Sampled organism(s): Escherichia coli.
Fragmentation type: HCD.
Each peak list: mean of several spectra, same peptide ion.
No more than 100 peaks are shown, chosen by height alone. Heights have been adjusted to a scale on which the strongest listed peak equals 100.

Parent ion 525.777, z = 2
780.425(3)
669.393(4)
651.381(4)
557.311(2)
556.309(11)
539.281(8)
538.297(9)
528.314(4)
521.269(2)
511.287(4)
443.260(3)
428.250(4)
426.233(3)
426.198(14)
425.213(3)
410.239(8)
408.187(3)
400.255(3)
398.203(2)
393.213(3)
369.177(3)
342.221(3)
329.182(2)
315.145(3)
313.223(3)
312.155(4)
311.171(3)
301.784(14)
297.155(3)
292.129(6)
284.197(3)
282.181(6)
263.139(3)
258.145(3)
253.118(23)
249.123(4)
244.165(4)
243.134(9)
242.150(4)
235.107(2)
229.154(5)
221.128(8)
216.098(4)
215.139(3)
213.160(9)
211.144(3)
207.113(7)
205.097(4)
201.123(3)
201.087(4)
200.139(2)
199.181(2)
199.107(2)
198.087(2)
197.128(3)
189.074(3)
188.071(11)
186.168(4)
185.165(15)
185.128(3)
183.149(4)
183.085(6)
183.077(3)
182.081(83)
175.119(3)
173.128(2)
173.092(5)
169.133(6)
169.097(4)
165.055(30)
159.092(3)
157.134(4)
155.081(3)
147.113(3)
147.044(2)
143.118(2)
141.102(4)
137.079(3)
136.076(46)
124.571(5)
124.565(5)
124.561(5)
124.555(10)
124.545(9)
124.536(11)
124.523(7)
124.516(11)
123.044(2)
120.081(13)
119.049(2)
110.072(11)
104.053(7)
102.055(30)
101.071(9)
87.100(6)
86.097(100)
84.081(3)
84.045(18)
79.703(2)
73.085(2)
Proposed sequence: QSLGGLIEAY (99%)
Modified residues: none | Elemental formula: C47H75N11O16 | Explained intensity: 56%
What each peak is:
* 182.081 = y1
* 253.118 = y2
* 216.098 = b2
* 329.182 = b3
* 556.309 = b6
* 669.393 = b7
* 235.107 = y2-H2O
* 198.087 = b2-H2O
* 311.171 = b3-H2O
* 312.155 = b3-NH3
* 369.177 = b4-NH3
* 425.213 = b5-H2O
* 426.198 = b5-NH3
* 538.297 = b6-H2O
* 539.281 = b6-NH3
* 651.381 = b7-H2O
* 780.425 = b8-H2O
* 101.071 = a1
* 528.314 = a6
* 173.092 = internal EA-CO
* 173.128 = internal SL-CO
* 183.077 = internal EA-H2O
* 201.087 = internal EA
* 201.123 = internal SL
* 215.139 = internal IE-CO
* 243.134 = internal IE
* 258.145 = internal SLG
* 284.197 = internal GLI
* 84.045 = imm(E-H2O)
* 86.097 = imm(L/I)
* 102.055 = imm(E)
* 136.076 = imm(Y)
* 87.100 = imm(L/I) 13C
* 137.079 = imm(Y) 13C
* 183.085 = y1 13C
* 557.311 = b6 13C